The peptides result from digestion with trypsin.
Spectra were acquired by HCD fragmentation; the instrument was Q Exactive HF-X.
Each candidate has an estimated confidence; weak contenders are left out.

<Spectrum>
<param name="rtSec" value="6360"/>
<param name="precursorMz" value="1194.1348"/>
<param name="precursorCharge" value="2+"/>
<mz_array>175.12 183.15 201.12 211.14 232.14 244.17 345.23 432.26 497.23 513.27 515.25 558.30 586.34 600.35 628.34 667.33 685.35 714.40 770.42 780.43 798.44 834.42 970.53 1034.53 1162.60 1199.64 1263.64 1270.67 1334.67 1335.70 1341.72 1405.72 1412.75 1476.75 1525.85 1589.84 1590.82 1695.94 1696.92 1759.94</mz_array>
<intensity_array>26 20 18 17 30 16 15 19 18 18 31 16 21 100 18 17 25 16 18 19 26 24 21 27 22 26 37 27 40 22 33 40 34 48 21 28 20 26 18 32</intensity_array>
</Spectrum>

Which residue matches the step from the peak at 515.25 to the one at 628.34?
For a gap of 113.09, the match is leucine or isoleucine (L/I), with residue mass 113.08.

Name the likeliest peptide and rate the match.
DLSAAGIGLLAAATQSLSM[Oxidation]PASLGR - firm, 99%

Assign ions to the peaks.
175.12 y1, 201.12 a2, 232.14 y2, 345.23 y3, 432.26 y4, 497.23 b6-H2O, 515.25 b6, 600.35 y6, 628.34 b7, 685.35 b8, 770.42 y8-CH4SO, 780.43 b9-H2O, 798.44 b9, 834.42 y8, 970.53 y10-CH4SO, 1034.53 y10, 1162.60 y11, 1199.64 y12-CH4SO, 1263.64 y12, 1270.67 y13-CH4SO, 1334.67 y13, 1341.72 y14-CH4SO, 1405.72 y14, 1412.75 y15-CH4SO, 1476.75 y15, 1589.84 y16, 1695.94 y18-CH4SO, 1759.94 y18

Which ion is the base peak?
Ion y6 is the peak at m/z 600.35: the last 6 residues (PASLGR), charge 1+.

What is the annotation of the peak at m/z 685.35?
m/z 685.35 is assigned as b8, that is, the first 8 residues (DLSAAGIG), charge 1+.

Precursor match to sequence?
+1.0 ppm, based on a calculated m/z of 1194.1336.